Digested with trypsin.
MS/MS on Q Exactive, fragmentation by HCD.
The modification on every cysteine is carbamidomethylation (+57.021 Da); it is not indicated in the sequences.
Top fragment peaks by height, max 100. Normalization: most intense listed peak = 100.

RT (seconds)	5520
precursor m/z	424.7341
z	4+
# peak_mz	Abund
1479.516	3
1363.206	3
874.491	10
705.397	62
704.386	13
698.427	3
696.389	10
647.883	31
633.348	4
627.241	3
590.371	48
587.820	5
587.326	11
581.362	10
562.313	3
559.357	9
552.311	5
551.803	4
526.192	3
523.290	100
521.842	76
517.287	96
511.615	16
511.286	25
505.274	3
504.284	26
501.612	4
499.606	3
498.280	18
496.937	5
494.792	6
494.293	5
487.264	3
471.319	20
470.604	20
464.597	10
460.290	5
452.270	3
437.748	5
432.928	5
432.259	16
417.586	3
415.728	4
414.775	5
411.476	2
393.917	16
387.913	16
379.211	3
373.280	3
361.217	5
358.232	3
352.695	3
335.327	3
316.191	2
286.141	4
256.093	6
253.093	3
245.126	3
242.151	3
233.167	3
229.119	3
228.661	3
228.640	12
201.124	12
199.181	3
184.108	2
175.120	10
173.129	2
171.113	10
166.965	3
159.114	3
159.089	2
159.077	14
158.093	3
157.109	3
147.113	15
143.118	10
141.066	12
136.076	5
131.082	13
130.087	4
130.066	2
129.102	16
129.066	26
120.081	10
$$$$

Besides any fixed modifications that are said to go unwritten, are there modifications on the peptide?
No.

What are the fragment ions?
* 129.066 = b2+
* 131.082 = int. GT-CO
* 141.066 = int. GT-H2O
* 157.109 = y1-H2O+
* 158.093 = a3+
* 159.077 = int. GT
* 175.120 = y1+
* 245.126 = y2-NH3+
* 253.093 = int. DH
* 358.232 = y6++
* 361.217 = y3+
* 393.917 = y10+++
* 414.775 = y7++
* 432.259 = y11+++
* 460.290 = y4+
* 470.604 = y12+++
* 471.319 = y8++
* 504.284 = y13+++
* 521.842 = y9++
* 523.290 = y14+++
* 559.357 = y5+
* 581.362 = y10-H2O++
* 590.371 = y10++
* 647.883 = y11++
* 696.389 = y12-H2O++
* 698.427 = y6-NH3+
* 705.397 = y12++

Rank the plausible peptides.
GAGTDDHTLIRVVVSR - 0.99

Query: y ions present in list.
y1, y3, y4, y5, y6, y7, y8, y9, y10, y11, y12, y13 and y14.

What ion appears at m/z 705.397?
The ion y12++ accounts for m/z 705.397: the last 12 residues (DDHTLIRVVVSR), charge 2+.

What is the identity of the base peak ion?
It is y14+++ at m/z 523.290: the last 14 residues (GTDDHTLIRVVVSR), charge 3+.

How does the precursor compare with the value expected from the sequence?
m/z calculated: 424.7339. Resulting error: +0.5 ppm.